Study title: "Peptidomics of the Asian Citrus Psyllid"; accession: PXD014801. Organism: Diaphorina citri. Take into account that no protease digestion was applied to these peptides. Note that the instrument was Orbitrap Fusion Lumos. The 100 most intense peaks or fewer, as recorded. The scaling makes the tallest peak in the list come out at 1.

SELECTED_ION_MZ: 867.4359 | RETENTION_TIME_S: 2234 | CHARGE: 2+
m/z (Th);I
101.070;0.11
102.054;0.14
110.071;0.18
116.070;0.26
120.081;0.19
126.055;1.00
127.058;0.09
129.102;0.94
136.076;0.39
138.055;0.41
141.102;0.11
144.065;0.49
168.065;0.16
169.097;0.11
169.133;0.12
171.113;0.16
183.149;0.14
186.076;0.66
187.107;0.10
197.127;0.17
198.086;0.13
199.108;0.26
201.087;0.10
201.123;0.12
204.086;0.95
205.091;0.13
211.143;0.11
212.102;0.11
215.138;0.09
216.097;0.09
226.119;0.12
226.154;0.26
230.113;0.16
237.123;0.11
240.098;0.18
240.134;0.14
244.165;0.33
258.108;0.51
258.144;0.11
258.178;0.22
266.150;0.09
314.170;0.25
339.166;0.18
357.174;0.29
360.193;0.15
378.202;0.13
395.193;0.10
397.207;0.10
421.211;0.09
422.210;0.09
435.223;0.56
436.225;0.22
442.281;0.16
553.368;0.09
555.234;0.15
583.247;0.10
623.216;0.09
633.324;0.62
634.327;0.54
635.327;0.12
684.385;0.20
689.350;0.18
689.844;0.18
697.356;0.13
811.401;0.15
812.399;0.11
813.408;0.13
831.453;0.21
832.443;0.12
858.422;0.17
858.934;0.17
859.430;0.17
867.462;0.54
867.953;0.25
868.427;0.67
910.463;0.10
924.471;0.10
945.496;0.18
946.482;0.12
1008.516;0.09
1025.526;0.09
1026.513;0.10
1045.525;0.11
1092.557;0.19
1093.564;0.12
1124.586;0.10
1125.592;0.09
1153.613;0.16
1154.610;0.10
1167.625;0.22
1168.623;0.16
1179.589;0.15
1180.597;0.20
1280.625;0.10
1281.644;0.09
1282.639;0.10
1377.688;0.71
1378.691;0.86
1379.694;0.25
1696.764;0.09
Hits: {"QEVPTSFNFGGQPLGR": "99%"}
Mods: none | Elemental formula: C77H116N22O24 | Calculated monoisotopic mass: 1732.8533 Da | Precursor error: +2.3 ppm | Backbone bonds with an ion: 9 of 15 | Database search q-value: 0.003 | Measured neutral mass: 1732.857 Da | Stretches of unproven order: Q1-E2, G10-Q12, P13-R16
Peak identities: 442.281 y4, 684.385 y7, 831.453 y8, 945.496 y9, 1092.557 y10, 1179.589 y11, 1280.625 y12, 1377.688 y13, 689.350 y13^2, 258.108 b2, 357.174 b3, 240.098 b2-18, 339.166 b3-18, 101.070 a1, 230.113 a2, 858.422 parent-18^2, 858.934 parent-17^2, 102.054 immonium E, 120.081 immonium F, 859.430 parent-17^2 M+1, 1093.564 y10 M+1, 1180.597 y11 M+1, 1378.691 y13 M+1, 1379.694 y13 M+2